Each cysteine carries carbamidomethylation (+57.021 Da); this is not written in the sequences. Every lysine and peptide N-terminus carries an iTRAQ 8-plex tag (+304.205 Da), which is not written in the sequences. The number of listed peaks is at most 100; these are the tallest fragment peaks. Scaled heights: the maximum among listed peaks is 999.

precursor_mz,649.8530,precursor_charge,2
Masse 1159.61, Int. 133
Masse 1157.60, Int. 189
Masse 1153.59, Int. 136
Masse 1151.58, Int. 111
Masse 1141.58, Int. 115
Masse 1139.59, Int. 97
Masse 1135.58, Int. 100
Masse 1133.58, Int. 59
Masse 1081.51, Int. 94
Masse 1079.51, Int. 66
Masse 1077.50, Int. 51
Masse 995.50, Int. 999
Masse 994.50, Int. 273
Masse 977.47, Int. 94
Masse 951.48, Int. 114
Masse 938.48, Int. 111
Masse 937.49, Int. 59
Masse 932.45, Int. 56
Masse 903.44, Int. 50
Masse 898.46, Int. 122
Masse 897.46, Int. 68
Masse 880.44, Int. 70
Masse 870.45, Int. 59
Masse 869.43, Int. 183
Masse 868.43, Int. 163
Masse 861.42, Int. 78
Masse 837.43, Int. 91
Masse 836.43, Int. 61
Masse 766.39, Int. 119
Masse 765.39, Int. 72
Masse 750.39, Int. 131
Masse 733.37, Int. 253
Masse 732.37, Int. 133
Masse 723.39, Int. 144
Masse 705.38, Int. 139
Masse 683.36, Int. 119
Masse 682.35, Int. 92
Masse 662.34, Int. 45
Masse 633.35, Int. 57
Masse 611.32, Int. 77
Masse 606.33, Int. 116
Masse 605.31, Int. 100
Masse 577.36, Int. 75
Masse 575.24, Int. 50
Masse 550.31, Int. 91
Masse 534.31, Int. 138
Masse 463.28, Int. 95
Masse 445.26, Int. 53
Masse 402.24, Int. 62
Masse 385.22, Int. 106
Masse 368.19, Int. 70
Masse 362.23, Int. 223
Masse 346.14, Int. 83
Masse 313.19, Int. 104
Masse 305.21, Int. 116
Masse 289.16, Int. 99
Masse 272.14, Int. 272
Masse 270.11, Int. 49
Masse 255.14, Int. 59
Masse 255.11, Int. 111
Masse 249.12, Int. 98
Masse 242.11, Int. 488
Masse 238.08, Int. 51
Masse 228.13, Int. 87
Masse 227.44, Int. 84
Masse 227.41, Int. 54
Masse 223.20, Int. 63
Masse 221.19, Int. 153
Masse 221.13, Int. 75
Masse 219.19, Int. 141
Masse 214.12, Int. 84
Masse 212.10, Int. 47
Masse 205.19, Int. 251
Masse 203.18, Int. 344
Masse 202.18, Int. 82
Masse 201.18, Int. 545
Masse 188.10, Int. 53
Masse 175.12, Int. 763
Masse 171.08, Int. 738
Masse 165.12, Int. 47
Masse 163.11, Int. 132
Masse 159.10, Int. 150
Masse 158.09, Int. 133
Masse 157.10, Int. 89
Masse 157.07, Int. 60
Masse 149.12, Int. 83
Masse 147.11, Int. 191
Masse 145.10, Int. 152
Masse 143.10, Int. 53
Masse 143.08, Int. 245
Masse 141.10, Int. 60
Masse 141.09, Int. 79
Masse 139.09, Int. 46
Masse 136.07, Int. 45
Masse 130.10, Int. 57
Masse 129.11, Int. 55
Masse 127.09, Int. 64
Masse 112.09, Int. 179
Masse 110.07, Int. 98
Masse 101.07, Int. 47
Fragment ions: 175.12 is y1, 289.16 is y2, 402.24 is y3, 765.39 is y6, 836.43 is y7, 362.23 is b1, 463.28 is b2, 534.31 is b3, 750.39 is b5, 897.46 is b6, 158.09 is y1-NH3, 272.14 is y2-NH3, 385.22 is y3-NH3, 445.26 is b2-H2O, 732.37 is b5-H2O, 112.09 is immonium R-NH3, 129.11 is immonium R
Ranked matches:
- GTADTFLNR | 0.99
PTMs: only the fixed ones
Molecular formula: C49[13C]7H91N16[15N]O18
Monoisotopic mass: 1297.6933 Da
Precursor mass error: -1.4 ppm
Intensity explained: 20%
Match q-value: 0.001
Taxon: Capra hircus
Residues the ladder does not order: D4-T5

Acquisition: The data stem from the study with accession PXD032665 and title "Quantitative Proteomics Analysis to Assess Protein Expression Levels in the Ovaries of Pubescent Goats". The sample derives from Capra hircus. Sample conditions: strain: Anhui white goat; material: ovary; itraq mix: prepubertal and pubertal ovaries. Proteins were digested with trypsin. The instrument was Q Exactive HF.